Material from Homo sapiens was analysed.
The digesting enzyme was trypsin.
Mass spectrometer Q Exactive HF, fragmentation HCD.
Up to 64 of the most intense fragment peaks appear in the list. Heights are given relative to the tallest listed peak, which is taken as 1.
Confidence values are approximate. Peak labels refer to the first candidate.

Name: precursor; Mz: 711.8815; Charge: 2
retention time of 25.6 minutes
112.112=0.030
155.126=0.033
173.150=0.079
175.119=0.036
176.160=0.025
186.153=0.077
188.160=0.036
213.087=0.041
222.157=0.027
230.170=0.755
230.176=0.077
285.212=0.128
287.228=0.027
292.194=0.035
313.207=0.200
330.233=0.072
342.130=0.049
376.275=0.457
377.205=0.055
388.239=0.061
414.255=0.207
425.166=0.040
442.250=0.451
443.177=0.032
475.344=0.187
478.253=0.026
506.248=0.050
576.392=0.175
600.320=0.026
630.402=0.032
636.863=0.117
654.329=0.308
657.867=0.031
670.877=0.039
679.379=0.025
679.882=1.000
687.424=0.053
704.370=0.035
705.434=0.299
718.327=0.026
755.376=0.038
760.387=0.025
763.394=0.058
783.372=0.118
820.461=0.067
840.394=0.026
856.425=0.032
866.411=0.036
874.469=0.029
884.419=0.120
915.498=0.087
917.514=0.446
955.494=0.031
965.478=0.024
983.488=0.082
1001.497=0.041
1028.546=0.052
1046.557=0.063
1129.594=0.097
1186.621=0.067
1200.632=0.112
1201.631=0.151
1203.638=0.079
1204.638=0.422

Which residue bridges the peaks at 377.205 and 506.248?
Difference 129.043, in line with glutamate (E) (residue mass 129.043).

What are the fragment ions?
230.170,tag ion
342.130,int EPD
376.275,y1
377.205,b1
442.250,b2-64
443.177,int PDET
475.344,y2
478.253,a2
506.248,b2
576.392,y3
654.329,b4-64
679.882,precursor-64^2+
687.424,y4-18
705.434,y4
718.327,b4
783.372,b5-64
820.461,y5
884.419,b6-64
917.514,y6
983.488,b7-64
1028.546,y7-18
1046.557,y7

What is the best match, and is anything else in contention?
[+229.1629]-M[+15.9949]EPDETVK[+229.1629]
Match confidence: firm

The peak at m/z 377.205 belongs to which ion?
That's b1 at m/z 377.205, in other words the first residue (M), charge 1+.